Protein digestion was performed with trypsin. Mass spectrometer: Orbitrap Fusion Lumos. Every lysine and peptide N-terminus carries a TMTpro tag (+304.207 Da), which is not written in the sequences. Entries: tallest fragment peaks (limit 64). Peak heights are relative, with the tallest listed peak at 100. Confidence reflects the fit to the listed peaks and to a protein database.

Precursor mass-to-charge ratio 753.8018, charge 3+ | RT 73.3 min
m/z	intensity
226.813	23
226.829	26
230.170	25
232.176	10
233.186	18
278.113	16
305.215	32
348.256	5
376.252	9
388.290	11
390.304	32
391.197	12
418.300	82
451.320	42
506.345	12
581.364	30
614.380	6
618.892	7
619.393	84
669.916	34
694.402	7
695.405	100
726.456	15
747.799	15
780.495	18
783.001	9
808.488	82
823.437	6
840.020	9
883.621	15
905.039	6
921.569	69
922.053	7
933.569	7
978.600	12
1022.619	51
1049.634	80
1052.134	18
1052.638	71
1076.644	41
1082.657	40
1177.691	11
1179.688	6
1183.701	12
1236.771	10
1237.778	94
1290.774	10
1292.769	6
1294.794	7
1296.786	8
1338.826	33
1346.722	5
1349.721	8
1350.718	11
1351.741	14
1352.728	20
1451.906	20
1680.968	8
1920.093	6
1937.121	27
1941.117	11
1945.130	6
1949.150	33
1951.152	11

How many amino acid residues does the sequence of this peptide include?
11 residues in total.

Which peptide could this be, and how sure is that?
IYNILTPEQKK
Reliability: 0.99

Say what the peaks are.
int YN (278.113), tag ion (305.215), a(1) (390.304), int YNI (391.197), b(1) (418.300), y(1) (451.320), y(3)(2+) (506.345), b(2) (581.364), y(5)(2+) (619.393), y(6)(2+) (669.916), b(3) (695.405), y(7)(2+) (726.456), prec-H2O(3+) (747.799), a(4) (780.495), y(8)(2+) (783.001), b(4) (808.488), y(9)(2+) (840.020), y(2) (883.621), b(10)(2+) (905.039), b(5) (921.569), b(6) (1022.619), y(5) (1237.778), y(6) (1338.826), y(7) (1451.906)

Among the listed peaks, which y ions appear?
y1, y2, y3, y5, y6, y7, y8 and y9.